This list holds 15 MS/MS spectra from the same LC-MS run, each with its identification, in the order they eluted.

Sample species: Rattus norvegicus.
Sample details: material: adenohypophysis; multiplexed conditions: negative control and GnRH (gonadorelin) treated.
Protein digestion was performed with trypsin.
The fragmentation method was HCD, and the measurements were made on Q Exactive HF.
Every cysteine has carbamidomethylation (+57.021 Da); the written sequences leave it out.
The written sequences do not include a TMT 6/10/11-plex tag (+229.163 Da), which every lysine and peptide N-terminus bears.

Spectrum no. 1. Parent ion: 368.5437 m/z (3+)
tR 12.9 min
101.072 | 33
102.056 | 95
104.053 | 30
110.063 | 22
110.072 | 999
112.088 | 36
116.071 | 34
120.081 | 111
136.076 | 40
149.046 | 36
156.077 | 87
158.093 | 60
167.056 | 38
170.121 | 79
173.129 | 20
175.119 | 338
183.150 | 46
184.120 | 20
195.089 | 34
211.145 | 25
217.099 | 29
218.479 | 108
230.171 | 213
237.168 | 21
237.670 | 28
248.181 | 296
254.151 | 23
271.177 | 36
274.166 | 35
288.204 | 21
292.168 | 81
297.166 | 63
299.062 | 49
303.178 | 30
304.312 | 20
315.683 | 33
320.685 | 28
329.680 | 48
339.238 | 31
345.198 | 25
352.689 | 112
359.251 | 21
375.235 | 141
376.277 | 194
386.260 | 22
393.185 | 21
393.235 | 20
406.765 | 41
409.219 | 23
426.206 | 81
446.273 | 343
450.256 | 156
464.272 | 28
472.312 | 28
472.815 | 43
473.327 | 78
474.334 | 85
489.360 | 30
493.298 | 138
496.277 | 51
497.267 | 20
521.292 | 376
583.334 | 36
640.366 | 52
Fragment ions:
imm(H): 110.07
b3: 521.29
y4: 446.27
y1: 175.12
tag ion: 230.17
b2: 450.26
y3: 375.24
a3: 493.30
y5^2: 292.17
y1-17: 158.09
b4^2: 329.68
imm(Y): 136.08
y5: 583.33
y2-17: 271.18
imm(R-17): 112.09
internal HASL: 409.22
y2: 288.20
b1: 393.24
Proposed peptides:
* YGAHASLR [0.99]

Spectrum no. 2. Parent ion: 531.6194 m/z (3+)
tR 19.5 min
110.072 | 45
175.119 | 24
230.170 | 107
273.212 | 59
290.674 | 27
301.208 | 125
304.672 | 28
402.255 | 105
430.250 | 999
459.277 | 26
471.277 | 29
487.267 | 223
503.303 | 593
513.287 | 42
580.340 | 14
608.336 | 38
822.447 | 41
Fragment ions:
tag ion: 230.17
imm(H): 110.07
y8-64: 822.45
b4: 608.34
b3: 471.28
b4^2: 304.67
y1: 175.12
a4: 580.34
Proposed peptides:
* GPSHVPSVSPPM[Oxidation]R [0.90]

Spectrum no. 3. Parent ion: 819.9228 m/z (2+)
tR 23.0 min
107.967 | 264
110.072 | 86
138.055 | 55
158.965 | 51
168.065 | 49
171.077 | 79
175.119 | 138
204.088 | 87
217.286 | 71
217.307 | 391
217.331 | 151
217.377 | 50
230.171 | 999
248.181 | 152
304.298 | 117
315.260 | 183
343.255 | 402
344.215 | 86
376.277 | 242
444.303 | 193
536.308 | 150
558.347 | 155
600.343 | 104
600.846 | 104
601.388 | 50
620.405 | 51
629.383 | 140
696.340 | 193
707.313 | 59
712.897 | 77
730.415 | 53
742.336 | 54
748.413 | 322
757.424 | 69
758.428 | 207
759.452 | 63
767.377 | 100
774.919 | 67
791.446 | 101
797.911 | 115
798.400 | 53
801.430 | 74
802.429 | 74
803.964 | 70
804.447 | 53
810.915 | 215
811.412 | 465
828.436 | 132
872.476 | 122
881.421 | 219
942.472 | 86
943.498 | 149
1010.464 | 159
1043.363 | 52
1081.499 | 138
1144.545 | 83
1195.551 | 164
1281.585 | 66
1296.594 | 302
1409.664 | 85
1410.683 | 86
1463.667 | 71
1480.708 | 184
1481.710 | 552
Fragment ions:
tag ion: 230.17
parent-17^2: 811.41
b1: 343.26
y9: 1296.59
y1: 376.28
y5: 881.42
parent-18^2: 810.92
b5: 758.43
b2: 444.30
y3: 696.34
a1: 315.26
y8: 1195.55
y6: 1010.46
b3: 558.35
y2: 536.31
b4: 629.38
y7: 1081.50
b6: 872.48
y4: 767.38
a4: 601.39
Proposed peptides:
* LTNAENACCK [0.99]

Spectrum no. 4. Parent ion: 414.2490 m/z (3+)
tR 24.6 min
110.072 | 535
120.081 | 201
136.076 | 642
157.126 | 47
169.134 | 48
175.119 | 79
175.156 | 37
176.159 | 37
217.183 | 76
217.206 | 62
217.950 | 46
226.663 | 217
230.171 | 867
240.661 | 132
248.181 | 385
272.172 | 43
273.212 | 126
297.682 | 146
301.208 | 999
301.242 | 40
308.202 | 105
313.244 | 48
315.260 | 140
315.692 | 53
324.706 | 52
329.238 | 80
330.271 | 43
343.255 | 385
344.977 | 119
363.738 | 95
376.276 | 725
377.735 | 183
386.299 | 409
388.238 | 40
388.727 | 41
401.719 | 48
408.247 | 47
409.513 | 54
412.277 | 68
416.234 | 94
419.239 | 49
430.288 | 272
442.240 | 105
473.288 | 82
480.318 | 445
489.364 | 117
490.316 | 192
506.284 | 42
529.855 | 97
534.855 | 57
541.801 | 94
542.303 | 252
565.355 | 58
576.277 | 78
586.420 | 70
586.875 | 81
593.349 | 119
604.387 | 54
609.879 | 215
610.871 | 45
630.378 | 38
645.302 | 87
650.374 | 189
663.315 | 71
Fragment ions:
tag ion: 230.17
y1: 376.28
imm(Y): 136.08
b1: 343.26
b2: 430.29
y2: 490.32
b4: 650.37
a1: 315.26
b3: 593.35
y2-17: 473.29
b2-18: 412.28
a3: 565.36
y4-18^2: 315.69
parent-18^3: 408.25
y4-18: 630.38
Proposed peptides:
* ISYGTNK [0.99]

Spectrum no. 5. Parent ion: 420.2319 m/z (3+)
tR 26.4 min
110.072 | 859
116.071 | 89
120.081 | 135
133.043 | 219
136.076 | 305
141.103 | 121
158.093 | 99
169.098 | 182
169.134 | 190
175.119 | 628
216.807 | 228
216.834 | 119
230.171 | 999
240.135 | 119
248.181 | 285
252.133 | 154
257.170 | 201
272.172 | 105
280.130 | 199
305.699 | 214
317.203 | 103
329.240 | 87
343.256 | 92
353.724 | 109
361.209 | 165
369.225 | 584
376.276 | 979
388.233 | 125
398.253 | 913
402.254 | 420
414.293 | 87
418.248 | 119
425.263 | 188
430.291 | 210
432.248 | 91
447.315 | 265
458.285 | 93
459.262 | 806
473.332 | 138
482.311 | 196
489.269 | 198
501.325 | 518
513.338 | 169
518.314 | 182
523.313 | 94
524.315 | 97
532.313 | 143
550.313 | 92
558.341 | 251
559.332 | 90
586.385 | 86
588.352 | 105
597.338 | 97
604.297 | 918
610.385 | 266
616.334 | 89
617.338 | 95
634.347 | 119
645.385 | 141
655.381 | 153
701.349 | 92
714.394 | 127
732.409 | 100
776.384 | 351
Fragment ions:
tag ion: 230.17
b4: 604.30
y4: 459.26
y1: 175.12
y5: 558.34
b3: 489.27
b1: 361.21
y6: 655.38
y3: 388.23
y1-17: 158.09
b5: 701.35
b2: 432.25
Proposed peptides:
* MAGDPVANVR [0.99]

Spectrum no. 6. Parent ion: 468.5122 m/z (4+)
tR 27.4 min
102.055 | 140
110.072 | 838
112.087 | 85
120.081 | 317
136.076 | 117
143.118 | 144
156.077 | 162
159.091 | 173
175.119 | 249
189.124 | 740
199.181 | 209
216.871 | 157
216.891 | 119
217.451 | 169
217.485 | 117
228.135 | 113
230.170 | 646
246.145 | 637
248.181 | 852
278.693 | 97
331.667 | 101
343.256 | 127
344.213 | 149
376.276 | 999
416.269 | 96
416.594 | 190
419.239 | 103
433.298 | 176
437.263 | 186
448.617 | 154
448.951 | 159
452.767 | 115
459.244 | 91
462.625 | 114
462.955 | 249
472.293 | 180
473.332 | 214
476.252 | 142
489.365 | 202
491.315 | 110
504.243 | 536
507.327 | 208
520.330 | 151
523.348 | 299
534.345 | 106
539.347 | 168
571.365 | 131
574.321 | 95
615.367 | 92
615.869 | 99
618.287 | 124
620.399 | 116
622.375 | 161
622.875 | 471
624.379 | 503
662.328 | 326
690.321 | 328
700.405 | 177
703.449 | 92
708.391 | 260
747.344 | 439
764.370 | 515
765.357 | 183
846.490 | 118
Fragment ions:
y1: 376.28
imm(H): 110.07
tag ion: 230.17
imm(F): 120.08
y2: 523.35
b2: 472.29
b4: 700.41
imm(E): 102.06
b3: 571.37
b5^2: 419.24
Proposed peptides:
* EIVEHM[Oxidation]VQHFK [0.99]

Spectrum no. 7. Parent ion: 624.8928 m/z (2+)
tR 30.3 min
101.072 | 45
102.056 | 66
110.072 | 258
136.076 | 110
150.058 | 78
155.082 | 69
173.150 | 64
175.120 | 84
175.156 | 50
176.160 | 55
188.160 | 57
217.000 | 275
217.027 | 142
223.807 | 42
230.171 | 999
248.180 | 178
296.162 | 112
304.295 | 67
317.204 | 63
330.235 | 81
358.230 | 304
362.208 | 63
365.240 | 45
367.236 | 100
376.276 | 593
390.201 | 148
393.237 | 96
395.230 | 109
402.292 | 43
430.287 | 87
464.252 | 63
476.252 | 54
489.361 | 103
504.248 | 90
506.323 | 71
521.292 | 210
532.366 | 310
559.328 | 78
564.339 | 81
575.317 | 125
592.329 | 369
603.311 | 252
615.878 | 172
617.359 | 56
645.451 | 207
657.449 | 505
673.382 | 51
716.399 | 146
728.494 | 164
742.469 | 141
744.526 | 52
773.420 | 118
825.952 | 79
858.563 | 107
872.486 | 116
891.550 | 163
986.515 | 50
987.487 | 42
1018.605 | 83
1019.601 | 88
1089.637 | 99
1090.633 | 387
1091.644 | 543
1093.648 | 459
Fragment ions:
tag ion: 230.17
y1: 376.28
y4: 657.45
b3: 592.33
b1: 358.23
b2: 521.29
y5: 728.49
y6: 891.55
imm(Y): 136.08
y2: 489.36
a3: 564.34
a1: 330.24
imm(Q): 101.07
Proposed peptides:
* QYAPALK [0.95]
Probable co-eluting peptide: CNVIGVK, charge 2, m/z 624.38; its peaks: b2 504.25, y3 532.37, b3 603.31, y4 645.45, b4 716.40, b5 773.42, y6 858.56, b6 872.49

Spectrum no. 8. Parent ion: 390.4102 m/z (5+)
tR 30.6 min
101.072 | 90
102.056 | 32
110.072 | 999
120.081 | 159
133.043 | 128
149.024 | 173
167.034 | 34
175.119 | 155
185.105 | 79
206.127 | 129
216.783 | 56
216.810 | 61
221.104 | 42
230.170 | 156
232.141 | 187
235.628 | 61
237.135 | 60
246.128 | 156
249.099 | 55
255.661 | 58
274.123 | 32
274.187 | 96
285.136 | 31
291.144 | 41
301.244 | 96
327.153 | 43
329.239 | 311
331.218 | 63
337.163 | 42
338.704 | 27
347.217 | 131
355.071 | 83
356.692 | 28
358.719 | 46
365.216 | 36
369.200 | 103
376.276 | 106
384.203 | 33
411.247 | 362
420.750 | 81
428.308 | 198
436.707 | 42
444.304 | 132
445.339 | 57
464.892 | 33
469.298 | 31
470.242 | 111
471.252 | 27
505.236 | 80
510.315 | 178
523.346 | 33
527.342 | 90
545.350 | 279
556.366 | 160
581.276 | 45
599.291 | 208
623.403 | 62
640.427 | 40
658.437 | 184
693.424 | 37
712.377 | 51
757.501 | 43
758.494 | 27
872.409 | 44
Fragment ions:
imm(H): 110.07
b1: 329.24
y5: 599.29
b2: 428.31
y2: 232.14
b3: 556.37
imm(F): 120.08
internal CI-28: 246.13
tag ion: 230.17
y1: 175.12
b4^2: 347.22
imm(C(cam)): 133.04
y3: 369.20
a1: 301.24
imm(Q): 101.07
b5^2: 420.75
y8^2: 505.24
y3^2: 185.11
y4^2: 235.63
internal VH: 237.14
y6: 712.38
y5-18: 581.28
y7: 872.41
y7^2: 436.71
y8^3: 337.16
y5-18^2: 291.14
b4: 693.42
internal HFV: 384.20
y11^3: 464.89
imm(E): 102.06
internal CI: 274.12
internal HF: 285.14
y6^2: 356.69
b4-17^2: 338.70
Proposed peptides:
* VVQHFVHCIETHGR [0.99]

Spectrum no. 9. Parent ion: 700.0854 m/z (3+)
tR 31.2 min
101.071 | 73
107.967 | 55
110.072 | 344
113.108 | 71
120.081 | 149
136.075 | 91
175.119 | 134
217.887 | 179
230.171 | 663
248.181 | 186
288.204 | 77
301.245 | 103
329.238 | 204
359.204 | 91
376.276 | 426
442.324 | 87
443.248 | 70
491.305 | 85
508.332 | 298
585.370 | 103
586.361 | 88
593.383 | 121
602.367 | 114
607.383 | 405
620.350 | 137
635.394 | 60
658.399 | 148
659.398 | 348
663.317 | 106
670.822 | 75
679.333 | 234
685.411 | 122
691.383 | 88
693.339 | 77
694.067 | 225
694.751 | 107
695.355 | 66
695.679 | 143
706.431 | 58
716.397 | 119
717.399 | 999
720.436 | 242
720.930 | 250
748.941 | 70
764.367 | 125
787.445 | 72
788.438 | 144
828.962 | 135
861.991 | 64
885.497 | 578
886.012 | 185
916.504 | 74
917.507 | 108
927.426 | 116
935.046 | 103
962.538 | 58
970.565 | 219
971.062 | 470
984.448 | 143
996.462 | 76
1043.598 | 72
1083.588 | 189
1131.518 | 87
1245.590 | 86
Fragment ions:
tag ion: 230.17
y6: 885.50
y1: 376.28
b7^2: 607.38
y4: 659.40
b5^2: 508.33
y9^2: 720.93
b9^2: 720.44
b1: 329.24
y8: 1083.59
b4: 658.40
y5: 788.44
y11^2: 828.96
internal EKPT: 685.41
y3: 602.37
a1: 301.25
b2: 442.32
b10^2: 748.94
y6^2: 443.25
b12^2: 861.99
Proposed peptides:
* VLSEKPTPEGPEK [0.99]

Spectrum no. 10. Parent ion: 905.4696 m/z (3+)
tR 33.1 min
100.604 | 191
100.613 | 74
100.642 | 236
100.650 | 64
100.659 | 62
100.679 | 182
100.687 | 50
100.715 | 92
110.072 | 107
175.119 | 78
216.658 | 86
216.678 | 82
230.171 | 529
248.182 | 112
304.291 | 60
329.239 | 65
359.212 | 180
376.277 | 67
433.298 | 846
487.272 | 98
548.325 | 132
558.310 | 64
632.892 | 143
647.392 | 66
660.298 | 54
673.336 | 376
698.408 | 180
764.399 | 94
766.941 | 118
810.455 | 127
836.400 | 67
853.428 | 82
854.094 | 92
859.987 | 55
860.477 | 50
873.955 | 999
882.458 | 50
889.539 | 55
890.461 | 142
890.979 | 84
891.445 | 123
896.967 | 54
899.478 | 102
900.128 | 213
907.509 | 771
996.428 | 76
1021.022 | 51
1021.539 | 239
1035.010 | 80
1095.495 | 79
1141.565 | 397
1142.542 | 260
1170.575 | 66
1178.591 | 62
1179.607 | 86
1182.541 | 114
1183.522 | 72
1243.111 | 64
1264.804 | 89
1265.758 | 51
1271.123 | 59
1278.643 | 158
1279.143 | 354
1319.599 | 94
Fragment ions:
y2: 433.30
y6: 907.51
tag ion: 230.17
b15^2: 1141.57
b4: 673.34
y13^2: 1021.54
y8^2: 698.41
b1: 359.21
y7^2: 632.89
y3: 548.33
y5: 810.46
y9^2: 766.94
b8: 1182.54
imm(H): 110.07
b2: 487.27
b9: 1319.60
b7: 1095.50
b6: 996.43
b5: 836.40
y1: 376.28
y4: 647.39
b3: 558.31
y16^2: 1178.59
y11^2: 859.99
b9^2: 660.30
Proposed peptides:
* EQADYCVSHMKPYVDGK [0.99]

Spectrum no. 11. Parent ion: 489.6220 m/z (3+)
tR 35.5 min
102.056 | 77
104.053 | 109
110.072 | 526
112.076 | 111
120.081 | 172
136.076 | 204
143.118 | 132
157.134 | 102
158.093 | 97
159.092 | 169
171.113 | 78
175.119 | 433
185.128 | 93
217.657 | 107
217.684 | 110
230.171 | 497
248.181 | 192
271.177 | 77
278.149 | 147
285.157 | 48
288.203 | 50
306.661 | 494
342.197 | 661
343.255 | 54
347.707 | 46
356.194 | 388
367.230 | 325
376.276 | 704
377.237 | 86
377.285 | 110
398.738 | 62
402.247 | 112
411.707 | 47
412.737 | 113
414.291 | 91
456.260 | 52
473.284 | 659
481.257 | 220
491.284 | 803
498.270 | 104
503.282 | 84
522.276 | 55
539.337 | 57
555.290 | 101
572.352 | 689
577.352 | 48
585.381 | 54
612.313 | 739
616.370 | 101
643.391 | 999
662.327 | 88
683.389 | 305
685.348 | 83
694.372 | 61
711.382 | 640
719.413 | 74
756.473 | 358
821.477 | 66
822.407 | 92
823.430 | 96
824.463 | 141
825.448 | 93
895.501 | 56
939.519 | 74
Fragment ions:
y6: 643.39
b4: 612.31
y5: 572.35
y4: 473.28
b5: 711.38
imm(H): 110.07
tag ion: 230.17
b4^2: 306.66
y1: 175.12
b5^2: 356.19
y7: 756.47
b1: 367.23
a5: 683.39
b3^2: 278.15
b6: 824.46
internal AV-28: 143.12
b6^2: 412.74
y3: 402.25
imm(M): 104.05
b2: 498.27
internal LA-28: 157.13
b3: 555.29
y1-17: 158.09
internal LA: 185.13
internal AV: 171.11
y2-17: 271.18
b7: 895.50
y4-17: 456.26
y2: 288.20
internal VAN: 285.16
Proposed peptides:
* HMGGVLAVANIR [0.99]

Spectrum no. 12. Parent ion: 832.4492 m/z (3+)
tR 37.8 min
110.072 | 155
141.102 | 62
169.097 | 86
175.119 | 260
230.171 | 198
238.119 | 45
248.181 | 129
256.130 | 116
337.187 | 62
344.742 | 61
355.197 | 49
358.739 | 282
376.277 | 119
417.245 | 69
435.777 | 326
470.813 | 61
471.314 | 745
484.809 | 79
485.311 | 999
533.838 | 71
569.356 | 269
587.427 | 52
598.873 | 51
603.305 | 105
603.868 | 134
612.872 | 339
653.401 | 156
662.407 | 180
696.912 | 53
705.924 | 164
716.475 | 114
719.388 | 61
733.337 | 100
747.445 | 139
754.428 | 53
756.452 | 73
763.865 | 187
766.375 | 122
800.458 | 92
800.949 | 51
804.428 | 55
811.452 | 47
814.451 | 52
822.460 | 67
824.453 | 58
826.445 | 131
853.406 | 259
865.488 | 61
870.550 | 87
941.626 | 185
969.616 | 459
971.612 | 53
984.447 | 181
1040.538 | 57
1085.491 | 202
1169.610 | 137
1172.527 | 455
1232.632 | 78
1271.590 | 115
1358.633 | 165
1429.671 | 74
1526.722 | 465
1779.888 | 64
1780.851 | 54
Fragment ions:
b5^2: 485.31
y14: 1526.72
b5: 969.62
y10: 1172.53
b8^2: 612.87
b4^2: 435.78
b2^2: 358.74
b7^2: 569.36
y1: 175.12
y7: 853.41
y9: 1085.49
tag ion: 230.17
y14^2: 763.87
a5: 941.63
y8: 984.45
b9^2: 662.41
y12: 1358.63
b10^2: 705.92
b9-18^2: 653.40
b11-18^2: 747.45
b8-18^2: 603.87
parent-18^3: 826.45
y6: 766.38
internal PAS: 256.13
y11: 1271.59
b2: 716.48
y5: 603.31
b4: 870.55
internal PA: 169.10
y13: 1429.67
b11^2: 756.45
b6^2: 533.84
y3: 417.25
internal PA-28: 141.10
b13^2: 865.49
b10-18^2: 696.91
b1: 587.43
internal VPAS: 355.20
internal PAS-18: 238.12
Proposed peptides:
* KEPGVPASVSTMSYGELER [0.99]

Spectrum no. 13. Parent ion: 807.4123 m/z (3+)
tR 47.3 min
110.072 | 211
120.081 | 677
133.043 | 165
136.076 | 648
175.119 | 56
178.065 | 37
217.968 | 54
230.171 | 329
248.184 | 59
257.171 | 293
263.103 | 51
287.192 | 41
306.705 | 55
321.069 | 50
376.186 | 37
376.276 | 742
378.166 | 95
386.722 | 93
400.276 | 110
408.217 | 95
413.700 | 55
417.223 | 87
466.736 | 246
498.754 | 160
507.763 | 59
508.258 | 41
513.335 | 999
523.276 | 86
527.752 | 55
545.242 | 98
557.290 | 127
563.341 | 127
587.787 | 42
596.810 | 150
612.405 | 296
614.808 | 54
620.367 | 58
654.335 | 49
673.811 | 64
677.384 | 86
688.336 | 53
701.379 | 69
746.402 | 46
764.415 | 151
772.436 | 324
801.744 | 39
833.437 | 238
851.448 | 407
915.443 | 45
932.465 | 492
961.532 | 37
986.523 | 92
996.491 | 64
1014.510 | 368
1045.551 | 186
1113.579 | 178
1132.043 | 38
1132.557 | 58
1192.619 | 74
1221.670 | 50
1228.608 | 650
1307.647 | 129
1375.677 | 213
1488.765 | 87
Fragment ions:
y2: 513.34
y1: 376.28
imm(F): 120.08
b10: 1228.61
imm(Y): 136.08
y5: 932.47
b7: 851.45
b8: 1014.51
tag ion: 230.17
y4: 772.44
y3: 612.41
y2^2: 257.17
y5^2: 466.74
b7-18: 833.44
b11: 1375.68
imm(H): 110.07
y6: 1045.55
b9: 1113.58
imm(C(cam)): 133.04
b6: 764.42
y7^2: 596.81
y8: 1307.65
b3: 563.34
b2: 400.28
internal YVD: 378.17
y4^2: 386.72
a8: 986.52
b12: 1488.77
y6^2: 523.28
b5: 677.38
y7: 1192.62
b8-18: 996.49
b4: 620.37
y3^2: 306.71
internal DF: 263.10
internal CC: 321.07
b6-18: 746.40
y5-17: 915.44
b1: 287.19
internal DFL: 376.19
Proposed peptides:
* GLYGGSSYVDFLCCVHK [0.99]

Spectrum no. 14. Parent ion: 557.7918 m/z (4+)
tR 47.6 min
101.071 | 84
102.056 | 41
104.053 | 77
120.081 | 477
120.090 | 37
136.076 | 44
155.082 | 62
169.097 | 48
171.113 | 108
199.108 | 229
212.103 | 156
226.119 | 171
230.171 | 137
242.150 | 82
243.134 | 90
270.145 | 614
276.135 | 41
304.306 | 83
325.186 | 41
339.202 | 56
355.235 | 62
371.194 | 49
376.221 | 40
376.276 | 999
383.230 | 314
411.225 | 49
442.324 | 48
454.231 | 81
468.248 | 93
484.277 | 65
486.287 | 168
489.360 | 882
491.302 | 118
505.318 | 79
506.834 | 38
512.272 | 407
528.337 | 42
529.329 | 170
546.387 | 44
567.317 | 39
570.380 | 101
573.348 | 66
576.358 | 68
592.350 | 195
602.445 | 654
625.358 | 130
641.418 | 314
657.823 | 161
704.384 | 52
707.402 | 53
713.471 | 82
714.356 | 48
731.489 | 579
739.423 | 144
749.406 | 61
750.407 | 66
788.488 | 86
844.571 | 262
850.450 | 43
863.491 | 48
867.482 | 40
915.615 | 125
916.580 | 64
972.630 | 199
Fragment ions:
y1: 376.28
tag ion: 230.17
imm(Q): 101.07
y2: 505.32
imm(M): 104.05
y3: 576.36
b3: 573.35
y4: 707.40
b4: 704.38
imm(E): 102.06
Proposed peptides:
* LTEMETMQSQLMAEK [0.90]

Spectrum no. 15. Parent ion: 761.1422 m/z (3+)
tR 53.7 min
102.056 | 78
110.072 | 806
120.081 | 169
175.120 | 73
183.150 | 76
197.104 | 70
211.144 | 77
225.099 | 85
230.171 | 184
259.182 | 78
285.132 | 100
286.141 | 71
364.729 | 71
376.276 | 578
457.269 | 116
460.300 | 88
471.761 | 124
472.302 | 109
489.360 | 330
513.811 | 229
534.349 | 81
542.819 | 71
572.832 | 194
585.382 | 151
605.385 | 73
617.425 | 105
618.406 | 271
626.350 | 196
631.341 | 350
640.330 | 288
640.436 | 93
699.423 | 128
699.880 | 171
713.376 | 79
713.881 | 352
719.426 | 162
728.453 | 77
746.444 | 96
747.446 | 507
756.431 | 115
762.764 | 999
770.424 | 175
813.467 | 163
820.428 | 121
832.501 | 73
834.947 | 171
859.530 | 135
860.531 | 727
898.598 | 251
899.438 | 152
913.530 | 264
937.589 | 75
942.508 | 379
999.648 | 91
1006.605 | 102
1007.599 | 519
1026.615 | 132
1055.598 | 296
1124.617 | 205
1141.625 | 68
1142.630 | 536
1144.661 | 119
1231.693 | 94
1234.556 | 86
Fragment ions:
y1: 376.28
y2: 489.36
y6: 898.60
tag ion: 230.17
y3: 617.43
y7: 999.65
b7: 937.59
Proposed peptides:
* LSPLPSLM[Oxidation]VVTPLAQIK [0.90]